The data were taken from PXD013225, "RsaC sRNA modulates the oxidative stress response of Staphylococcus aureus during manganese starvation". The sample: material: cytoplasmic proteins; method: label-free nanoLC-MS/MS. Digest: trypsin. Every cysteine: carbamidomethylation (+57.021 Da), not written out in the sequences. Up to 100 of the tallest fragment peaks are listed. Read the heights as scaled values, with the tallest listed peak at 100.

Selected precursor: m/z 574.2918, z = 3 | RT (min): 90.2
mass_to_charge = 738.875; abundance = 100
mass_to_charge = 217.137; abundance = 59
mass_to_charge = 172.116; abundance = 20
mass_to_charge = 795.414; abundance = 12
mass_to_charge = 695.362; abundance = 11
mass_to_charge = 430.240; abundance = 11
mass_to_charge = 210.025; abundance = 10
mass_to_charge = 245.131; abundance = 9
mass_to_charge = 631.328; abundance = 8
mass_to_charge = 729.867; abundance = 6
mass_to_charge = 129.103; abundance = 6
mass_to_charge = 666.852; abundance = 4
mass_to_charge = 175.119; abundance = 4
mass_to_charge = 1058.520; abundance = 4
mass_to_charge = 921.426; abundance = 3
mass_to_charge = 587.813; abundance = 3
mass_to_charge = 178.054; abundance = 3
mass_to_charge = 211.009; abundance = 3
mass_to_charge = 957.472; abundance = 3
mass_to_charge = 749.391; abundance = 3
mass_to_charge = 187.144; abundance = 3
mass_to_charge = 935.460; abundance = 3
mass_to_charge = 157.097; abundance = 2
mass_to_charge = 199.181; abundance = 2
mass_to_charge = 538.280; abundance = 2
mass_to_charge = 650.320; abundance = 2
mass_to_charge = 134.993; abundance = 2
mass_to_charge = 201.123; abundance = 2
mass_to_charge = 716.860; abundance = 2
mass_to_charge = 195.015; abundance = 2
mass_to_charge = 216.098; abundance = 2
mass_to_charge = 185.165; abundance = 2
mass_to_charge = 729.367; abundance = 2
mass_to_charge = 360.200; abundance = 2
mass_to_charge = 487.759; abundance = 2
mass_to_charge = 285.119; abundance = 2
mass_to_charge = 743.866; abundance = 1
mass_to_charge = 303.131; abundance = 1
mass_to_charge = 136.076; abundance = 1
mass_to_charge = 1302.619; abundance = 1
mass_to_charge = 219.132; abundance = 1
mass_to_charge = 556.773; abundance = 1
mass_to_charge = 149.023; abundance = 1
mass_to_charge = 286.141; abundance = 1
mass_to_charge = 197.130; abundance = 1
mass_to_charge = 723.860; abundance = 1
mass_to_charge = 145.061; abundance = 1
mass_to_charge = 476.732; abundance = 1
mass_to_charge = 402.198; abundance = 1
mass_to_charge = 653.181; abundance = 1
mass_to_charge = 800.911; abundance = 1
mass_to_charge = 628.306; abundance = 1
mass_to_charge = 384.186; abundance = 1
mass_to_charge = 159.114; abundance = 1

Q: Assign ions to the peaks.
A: y(1) at 175.119, y(3) at 360.200, y(7) 2+ at 430.240, y(8) 2+ at 487.759, y(9) 2+ at 538.280, y(10) 2+ at 587.813, y(11) 2+ at 631.328, y(12) 2+ at 666.852, y(13) 2+ at 695.362, y(14) 2+ at 738.875, y(15) 2+ at 795.414, b(2) at 245.131, y(14)-H2O 2+ at 729.867, b(7)-H2O at 628.306, b(8)-H2O at 729.367, b(10)-H2O at 957.472, b(11)-H2O at 1058.520, a(2) at 217.137, int(SG) at 145.061, int(IS) at 201.123, int(SGA) at 216.098, int(SGAS) at 303.131

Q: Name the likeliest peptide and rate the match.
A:
  MISGASVTDLTRENAR (confidence 0.99)